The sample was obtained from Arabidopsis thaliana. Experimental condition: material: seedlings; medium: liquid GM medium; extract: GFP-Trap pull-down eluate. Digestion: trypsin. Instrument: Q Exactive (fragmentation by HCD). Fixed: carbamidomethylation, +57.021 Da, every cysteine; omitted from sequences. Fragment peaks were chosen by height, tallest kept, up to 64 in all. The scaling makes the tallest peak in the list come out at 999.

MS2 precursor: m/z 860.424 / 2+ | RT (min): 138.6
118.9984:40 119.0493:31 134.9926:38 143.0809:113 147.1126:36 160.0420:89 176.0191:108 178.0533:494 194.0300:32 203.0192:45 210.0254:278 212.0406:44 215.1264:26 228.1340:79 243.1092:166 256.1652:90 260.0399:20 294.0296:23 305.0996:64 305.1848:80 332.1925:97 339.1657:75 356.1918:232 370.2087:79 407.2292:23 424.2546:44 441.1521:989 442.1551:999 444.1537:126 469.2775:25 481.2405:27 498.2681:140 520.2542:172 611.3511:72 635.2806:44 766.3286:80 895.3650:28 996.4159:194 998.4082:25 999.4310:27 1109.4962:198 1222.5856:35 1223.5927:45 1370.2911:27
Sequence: (+43.01)-VLNQLLTEMDGMNAK (90%)
Modifications: carbamylation on the N-terminus; Calculated mass: 1718.8331 Da; Explained intensity: 30%; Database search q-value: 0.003; Measured neutral mass: 1718.833 Da; Residues whose order the peaks leave open: G11-M12, N13-A14
Peak annotations:
118.9984 40 unknown
119.0493 31 unknown
134.9926 38 unknown
143.0809 113 b1
147.1126 36 y1
160.0420 89 unknown
176.0191 108 unknown
178.0533 494 unknown
194.0300 32 unknown
203.0192 45 unknown
210.0254 278 unknown
212.0406 44 unknown
215.1264 26 unknown
228.1340 79 unknown
243.1092 166 unknown
256.1652 90 b2
260.0399 20 unknown
294.0296 23 unknown
305.0996 64 unknown
305.1848 80 unknown
332.1925 97 y3
339.1657 75 unknown
356.1918 232 int LNQ
370.2087 79 b3
407.2292 23 unknown
424.2546 44 unknown
441.1521 989 unknown
442.1551 999 unknown
444.1537 126 unknown
469.2775 25 int LNQL
481.2405 27 b4-NH3
498.2681 140 b4
520.2542 172 y5
611.3511 72 b5
635.2806 44 y6
766.3286 80 y7
895.3650 28 y8
996.4159 194 y9
998.4082 25 unknown
999.4310 27 unknown
1109.4962 198 y10
1222.5856 35 y11
1223.5927 45 y11 isotope
1370.2911 27 unknown